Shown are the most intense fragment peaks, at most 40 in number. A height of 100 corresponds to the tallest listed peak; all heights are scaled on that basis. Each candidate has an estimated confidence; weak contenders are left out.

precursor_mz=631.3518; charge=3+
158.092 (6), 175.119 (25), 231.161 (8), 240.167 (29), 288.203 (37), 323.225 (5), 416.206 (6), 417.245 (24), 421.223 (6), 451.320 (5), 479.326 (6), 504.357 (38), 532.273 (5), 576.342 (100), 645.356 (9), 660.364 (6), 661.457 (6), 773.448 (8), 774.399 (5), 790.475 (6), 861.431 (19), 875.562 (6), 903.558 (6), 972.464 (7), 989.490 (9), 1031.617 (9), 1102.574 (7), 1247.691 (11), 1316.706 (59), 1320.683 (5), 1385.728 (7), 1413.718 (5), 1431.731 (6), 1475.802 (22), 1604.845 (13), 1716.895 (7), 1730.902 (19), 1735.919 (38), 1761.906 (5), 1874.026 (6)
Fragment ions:
y1-NH3	158.092
y1	175.119
b1²⁺	231.161
y2	288.203
y3	417.245
y4	532.273
b2	576.342
y5	645.356
b3-NH3	660.364
b4-NH3	773.448
y6	774.399
b4	790.475
y7	861.431
a5	875.562
b5	903.558
y8-NH3	972.464
y8	989.490
b6	1031.617
y9	1102.574
b8	1247.691
y11	1316.706
y12-H2O	1413.718
y12	1431.731
b10	1475.802
b11	1604.845
Plausible peptides:
1. [TMTpro]-RN[Deamidated]TLLQSELDELR (firm)
Mods: a TMTpro tag on the N-terminus and deamidation on N2
Formula: C74[13C]7H139N21[15N]2O28
Precursor error: +0.0 ppm
From protein: Myosin heavy chain, cardiac muscle isoform isoform X3 (LOC103050634, A0A9F2QWV4)
Location: 1767-1779
Organism: Python bivittatus

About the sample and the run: Organism: Python bivittatus. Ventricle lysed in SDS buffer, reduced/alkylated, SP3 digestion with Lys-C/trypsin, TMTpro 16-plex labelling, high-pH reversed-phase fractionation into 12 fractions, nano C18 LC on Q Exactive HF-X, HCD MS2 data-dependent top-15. Cleavage enzyme: trypsin. The experiment used Q Exactive HF-X as its mass spectrometer. Fragments with a clear isotope pattern were recalculated as singly charged ions.